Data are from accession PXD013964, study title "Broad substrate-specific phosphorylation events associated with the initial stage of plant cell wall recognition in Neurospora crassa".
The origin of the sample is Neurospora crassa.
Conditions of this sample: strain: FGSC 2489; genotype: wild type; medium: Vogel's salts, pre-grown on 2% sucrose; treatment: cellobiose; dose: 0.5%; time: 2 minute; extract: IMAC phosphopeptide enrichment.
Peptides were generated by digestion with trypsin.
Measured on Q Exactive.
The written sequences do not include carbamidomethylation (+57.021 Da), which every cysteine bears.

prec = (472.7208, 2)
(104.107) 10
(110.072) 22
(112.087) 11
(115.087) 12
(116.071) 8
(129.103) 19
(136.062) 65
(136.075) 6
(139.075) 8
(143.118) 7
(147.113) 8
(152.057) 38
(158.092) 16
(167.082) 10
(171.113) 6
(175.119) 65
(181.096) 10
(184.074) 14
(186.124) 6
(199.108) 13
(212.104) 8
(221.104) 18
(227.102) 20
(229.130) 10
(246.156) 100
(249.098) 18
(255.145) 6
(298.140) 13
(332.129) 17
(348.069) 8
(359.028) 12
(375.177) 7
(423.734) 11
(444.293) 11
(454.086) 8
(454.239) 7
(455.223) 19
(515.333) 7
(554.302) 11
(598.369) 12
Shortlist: {"[Gln->pyro-Glu]-QHT[Phospho]AGLVR": "secure, 99%"}
PTMs: cyclisation to pyroglutamate on the N-terminus and phosphorylation on T3
Monoisotopic mass: 943.4277 Da
Mass error: -0.7 ppm
Matched intensity: 31%
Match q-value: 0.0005
From protein: Sterol 3-beta-glucosyltransferase (apg-12, Q7S1I0)
Protein positions: 719-726
Species: Neurospora crassa
Fragment matches: 175.119 y1 | 110.072 immonium H | 249.098 b2 | 221.104 a2 | 332.129 b3-H3PO4 | 158.092 y1-NH3 | 598.369 y6-H3PO4 | 444.293 y4 | 423.734 parent-H3PO4++ | 112.087 immonium R-NH3 | 515.333 y5